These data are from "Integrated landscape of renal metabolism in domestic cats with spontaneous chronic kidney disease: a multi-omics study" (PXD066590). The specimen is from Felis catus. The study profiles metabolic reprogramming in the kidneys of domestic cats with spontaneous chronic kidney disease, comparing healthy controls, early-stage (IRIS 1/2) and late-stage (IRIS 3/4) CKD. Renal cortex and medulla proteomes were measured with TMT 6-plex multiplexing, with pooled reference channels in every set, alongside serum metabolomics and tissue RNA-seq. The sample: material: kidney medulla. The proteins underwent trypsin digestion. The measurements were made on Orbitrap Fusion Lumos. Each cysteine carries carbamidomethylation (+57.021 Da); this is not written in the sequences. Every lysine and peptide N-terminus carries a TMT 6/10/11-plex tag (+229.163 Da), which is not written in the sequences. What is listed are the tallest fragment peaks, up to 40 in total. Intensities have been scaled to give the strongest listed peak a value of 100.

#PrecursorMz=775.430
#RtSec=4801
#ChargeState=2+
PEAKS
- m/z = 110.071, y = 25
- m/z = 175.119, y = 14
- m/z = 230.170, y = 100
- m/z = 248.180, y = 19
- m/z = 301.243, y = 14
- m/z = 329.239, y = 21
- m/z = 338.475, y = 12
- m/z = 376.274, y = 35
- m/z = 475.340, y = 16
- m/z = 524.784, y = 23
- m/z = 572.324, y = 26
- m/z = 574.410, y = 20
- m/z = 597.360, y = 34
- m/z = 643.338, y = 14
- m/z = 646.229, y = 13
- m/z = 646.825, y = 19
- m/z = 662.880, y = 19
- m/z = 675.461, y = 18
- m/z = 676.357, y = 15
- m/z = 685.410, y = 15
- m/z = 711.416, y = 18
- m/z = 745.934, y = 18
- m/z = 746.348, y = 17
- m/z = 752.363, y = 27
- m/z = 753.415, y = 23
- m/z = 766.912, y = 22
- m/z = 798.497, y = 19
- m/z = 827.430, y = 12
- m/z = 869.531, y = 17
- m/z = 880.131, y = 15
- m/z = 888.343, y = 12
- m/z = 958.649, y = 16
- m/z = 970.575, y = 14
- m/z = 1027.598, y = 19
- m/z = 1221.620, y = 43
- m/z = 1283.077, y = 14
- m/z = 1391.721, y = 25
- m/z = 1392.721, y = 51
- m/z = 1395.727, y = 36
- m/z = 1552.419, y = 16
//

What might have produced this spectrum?
VNELIATGQYGR [99%]

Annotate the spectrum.
y1+ (175.12), y7+ (752.36), y11+ (1221.62), b1+ (329.24), b3+ (572.32), b4+ (685.41), b5+ (798.50), b6+ (869.53), b7+ (970.58), b8+ (1027.60), a1+ (301.24), parent-NH3++ (766.91), cleaved tag (230.17)

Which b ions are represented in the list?
b1, b3, b4, b5, b6, b7 and b8.

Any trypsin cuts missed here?
There are none.

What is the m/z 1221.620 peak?
The annotation at m/z 1221.620 is y11+, which stands for the last 11 residues (NELIATGQYGR), charge 1+.